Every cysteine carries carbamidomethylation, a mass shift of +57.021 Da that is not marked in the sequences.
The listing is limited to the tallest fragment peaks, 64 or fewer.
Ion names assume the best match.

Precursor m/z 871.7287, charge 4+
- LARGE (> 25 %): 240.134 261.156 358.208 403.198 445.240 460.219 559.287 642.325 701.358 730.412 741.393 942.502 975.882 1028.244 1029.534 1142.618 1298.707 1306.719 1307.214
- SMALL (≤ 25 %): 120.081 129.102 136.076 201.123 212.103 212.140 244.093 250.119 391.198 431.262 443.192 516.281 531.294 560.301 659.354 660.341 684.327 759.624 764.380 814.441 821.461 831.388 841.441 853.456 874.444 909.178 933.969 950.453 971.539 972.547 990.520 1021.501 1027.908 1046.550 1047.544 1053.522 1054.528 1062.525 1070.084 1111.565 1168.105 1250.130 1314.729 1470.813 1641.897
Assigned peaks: 261.156 y2, 358.208 y3, 445.240 y4, 516.281 y5, 701.358 y7, 814.441 y8, 942.502 y10, 1029.534 y11, 1142.618 y12, 1298.707 y14, 1641.897 y17, 1070.084 y22 2+, 1306.719 y26 2+, 909.178 y27 3+, 975.882 y29 3+, 1027.908 y31 3+, 240.134 b2, 403.198 b3, 460.219 b4, 559.287 b5, 660.341 b6, 1307.214 b25 2+, 129.102 y1-H2O, 684.327 y7-NH3, 853.456 y9-H2O, 443.192 b4-NH3, 642.325 b6-H2O, 741.393 b7-H2O, 212.140 a2, 531.294 a5, 201.123 internal VT, 212.103 internal PN, 659.354 internal PTFKGQ, 120.081 imm. F, 136.076 imm. Y, 1028.244 y31 3+ isotope
Peptide candidates:
1) (+26)-VNYGVTVLPTFKGQPSKPFVGVLSAGINAASPNK, 0.90
Modified residues: an acetaldehyde adduct on the N-terminus | Calculated mass: 3482.8926 Da | Bond coverage: 20 of 33 | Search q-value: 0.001 | Protein's organism: Escherichia coli | Precursor neutral mass: 3482.886 Da

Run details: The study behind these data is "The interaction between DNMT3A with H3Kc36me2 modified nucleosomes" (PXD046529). Taxonomy: Homo sapiens. Sample conditions: material: recombinant DNMT3A1 (1-427) in complex with H3Kc36me2 nucleosomes; treatment: EDC/sulfo-NHS cross-linking; extract: gel bands above DNMT3A1 1-427, tryptic digest. Digestion of the proteins employed trypsin. The mass spectrometer used for acquisition was Orbitrap Fusion Lumos.